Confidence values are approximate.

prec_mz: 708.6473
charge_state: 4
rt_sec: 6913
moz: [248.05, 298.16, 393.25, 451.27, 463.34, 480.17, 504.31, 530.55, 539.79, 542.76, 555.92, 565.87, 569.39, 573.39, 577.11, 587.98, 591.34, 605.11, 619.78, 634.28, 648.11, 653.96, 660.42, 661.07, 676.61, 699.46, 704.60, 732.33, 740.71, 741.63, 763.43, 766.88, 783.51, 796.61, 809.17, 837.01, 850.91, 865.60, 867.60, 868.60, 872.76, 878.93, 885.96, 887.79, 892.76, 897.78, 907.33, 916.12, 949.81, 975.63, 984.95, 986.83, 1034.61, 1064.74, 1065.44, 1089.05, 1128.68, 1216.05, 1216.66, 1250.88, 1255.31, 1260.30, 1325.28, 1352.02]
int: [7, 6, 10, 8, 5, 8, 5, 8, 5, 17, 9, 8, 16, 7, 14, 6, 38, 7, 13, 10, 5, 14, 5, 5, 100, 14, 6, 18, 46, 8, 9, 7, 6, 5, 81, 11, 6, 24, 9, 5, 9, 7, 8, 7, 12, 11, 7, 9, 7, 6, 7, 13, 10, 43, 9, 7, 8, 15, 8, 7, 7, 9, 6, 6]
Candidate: (tmtpro)-ASQLPAETLHQITELC(cam)GAK(tmtpro)R, probability 0.99
Mods: a TMTpro tag on the N-terminus, carbamidomethylation on C16 and a TMTpro tag on K19; Molecular formula: C110[13C]14H209N31[15N]4O37S; Calculated mass: 2830.5620 Da; Precursor error: -0.7 ppm; Intensity explained: 49%; From protein: RalBP1-associated Eps domain-containing protein 2 (REPS2, Q8NFH8); Measured neutral mass: 2830.560 Da; Stretches of unproven order: A1-S2, P5-A6, I12-R20
Matched peaks: 1352.02 is y9; 740.71 is y10++; 809.17 is y11++; 865.60 is y12++; 916.12 is y13++; 1064.74 is y16++; 463.34 is b2; 591.34 is b3; 872.76 is b6; 1216.05 is b9; 907.33 is y13-H2O++; 676.61 is y9++ or a4; 732.33 is b11-H2O++ or y10-NH3++

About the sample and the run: The specimen is from Homo sapiens. HEK293T lysate mixed with EGTA, CaCl2, MgCl2 or both, heated 42-62 °C, soluble fraction collected; reduced, alkylated, SP3 cleanup, LysC/trypsin digestion, TMTpro labelling, fractionation; Orbitrap Eclipse LC-MS/MS. Sample conditions: strain: HEK293T; material: cell lysate, soluble fraction after heating; treatment: thermal gradient 42-62 °C (PISA). The protein sample was treated with trypsin for digestion. Spectra from Orbitrap Eclipse, fragmentation method CID. Low-resolution MS/MS; allow 0.5 m/z on fragment masses.